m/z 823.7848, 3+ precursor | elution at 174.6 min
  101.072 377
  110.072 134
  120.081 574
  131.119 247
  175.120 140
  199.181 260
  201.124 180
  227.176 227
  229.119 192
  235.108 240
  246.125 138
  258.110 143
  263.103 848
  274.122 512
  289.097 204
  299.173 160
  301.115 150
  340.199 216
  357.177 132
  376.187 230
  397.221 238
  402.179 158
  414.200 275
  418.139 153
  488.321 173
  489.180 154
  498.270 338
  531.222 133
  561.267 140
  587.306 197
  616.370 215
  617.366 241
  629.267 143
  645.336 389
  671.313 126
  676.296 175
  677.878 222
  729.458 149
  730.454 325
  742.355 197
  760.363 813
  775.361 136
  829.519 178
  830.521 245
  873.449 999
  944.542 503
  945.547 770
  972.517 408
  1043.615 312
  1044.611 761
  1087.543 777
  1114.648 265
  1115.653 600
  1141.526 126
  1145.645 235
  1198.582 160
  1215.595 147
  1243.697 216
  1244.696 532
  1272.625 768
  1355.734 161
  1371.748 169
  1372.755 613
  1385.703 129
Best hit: LIAELGQDLSGNITSDLILENIK - probable, 90%
Elemental formula: C108H185N27O38; Theoretical neutral mass: 2468.3374 Da; Backbone bonds with an ion: 6 of 22; Order taken from the database: A3-G11, N12-I13, S15-L17, L19-K23
What each peak is:
616.370: y5
729.458: y6
1044.611: y9
1145.645: y10
1372.755: y12
227.176: b2
1355.734: y12-NH3
677.878: y12-H2O^2+
199.181: a2
101.072: immonium Q

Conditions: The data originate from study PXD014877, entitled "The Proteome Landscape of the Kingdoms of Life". Sample conditions: organism: Gallus gallus; fraction: high-pH fraction 7. Digest: trypsin. Run on Q Exactive, fragmented with HCD.